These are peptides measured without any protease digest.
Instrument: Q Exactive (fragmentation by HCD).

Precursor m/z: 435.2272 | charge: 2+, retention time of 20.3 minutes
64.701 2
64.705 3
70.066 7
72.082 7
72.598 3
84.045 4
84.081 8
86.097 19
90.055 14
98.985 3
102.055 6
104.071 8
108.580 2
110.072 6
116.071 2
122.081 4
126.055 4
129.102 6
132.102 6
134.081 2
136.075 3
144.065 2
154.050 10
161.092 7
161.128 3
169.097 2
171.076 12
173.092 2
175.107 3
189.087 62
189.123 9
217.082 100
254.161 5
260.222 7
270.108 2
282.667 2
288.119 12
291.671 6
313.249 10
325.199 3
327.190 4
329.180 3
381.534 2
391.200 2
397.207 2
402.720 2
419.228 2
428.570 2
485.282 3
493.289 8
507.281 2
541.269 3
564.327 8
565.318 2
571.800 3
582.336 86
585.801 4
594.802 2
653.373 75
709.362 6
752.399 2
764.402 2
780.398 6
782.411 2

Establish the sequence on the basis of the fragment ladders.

For the precursor at m/z 435.2272 in charge state 2+, the neutral mass is 868.440 Da.

y series read C-terminus first; origin at water plus a proton (19.018):
y1 90.055: +71.037 = A
y2 161.092: +71.037 = A
y4 329.180: +168.088 = possibly A + P (order not shown)
y5 485.282: +156.102 = R
y6 582.336: +97.054 = P
y7 653.373: +71.037 = A
y8 782.411: +129.038 = E
What remains between the final y ion and the whole peptide (MH+)? 87.04 = S

From a start of one proton (1.007), the b ions read from the N-terminal end:
b2 217.082: +216.075 = possibly C + L/I, or D + T, or E + S (order not shown)
b3 288.119: +71.037 = A
b5 541.269: +253.150 = possibly P + R (order not shown)
b7 709.362: +168.093 = possibly A + P (order not shown)
b8 780.398: +71.036 = A
What remains between the final b ion and the whole peptide (MH+, less water)? 71.04 = A

Partial sequence: SEAPR[168.093]AA.

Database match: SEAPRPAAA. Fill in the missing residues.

Gap 168.093 -> PA (168.090)
Total: 868.440 Da calculated, 868.440 Da from the precursor.

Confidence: confident
Identified fragments:
imm. P 70.066
imm. E-H2O 84.045
y1 90.055
imm. E 102.055
y2 161.092
int AP 169.097
a2 189.087
b2 217.082
int PR 254.161
b3-H2O 270.108
b3 288.119
y6²⁺ 291.671
int APR 325.199
y7²⁺ 327.190
y4 329.180
y5 485.282
int PRPAA 493.289
b5 541.269
y6 582.336
y7 653.373
b7 709.362
a8 752.399
y8-H2O 764.402
b8 780.398
y8 782.411